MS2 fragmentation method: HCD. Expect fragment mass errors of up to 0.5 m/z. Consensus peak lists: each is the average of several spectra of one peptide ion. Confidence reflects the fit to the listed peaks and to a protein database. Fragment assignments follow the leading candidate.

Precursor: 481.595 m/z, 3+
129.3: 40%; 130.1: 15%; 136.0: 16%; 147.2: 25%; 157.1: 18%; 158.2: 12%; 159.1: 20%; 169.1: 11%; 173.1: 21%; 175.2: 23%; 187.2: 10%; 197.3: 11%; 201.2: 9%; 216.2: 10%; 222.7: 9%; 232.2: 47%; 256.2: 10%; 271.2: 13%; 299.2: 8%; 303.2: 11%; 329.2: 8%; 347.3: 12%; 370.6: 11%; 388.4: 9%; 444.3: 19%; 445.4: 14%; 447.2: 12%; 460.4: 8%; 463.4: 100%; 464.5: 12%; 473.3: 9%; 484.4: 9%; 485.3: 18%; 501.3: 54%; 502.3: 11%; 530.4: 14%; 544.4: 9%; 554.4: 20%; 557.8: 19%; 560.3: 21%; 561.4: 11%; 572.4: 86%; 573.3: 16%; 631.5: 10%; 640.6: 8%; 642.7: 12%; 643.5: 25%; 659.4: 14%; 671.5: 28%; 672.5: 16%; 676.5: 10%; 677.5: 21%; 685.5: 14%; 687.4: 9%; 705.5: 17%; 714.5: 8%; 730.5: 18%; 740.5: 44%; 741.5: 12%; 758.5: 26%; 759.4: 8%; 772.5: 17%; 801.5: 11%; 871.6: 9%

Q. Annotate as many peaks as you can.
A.
mz,ion
175.2,y1
232.2,y2
347.3,y3
444.3,y4
501.3,y5
685.5,y7
772.5,y8
485.3,b5
671.5,b7
758.5,b8
157.1,y1-H2O
329.2,y3-H2O
740.5,b8-H2O
544.4,a6
129.3,a1 or b2²⁺
554.4,b6-H2O or y6-H2O
572.4,y6 or b6
871.6,b9 or y9
502.3,y5+i
741.5,b8-H2O+i
759.4,b8+i

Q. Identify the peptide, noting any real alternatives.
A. RTGGLSVSLAGPDGR (prob. 0.99)

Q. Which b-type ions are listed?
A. b5, b7 and b8.

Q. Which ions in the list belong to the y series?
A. y1, y2, y3, y4, y5, y7 and y8.

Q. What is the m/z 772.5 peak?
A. m/z 772.5: y8, the last 8 residues (SLAGPDGR), charge 1+.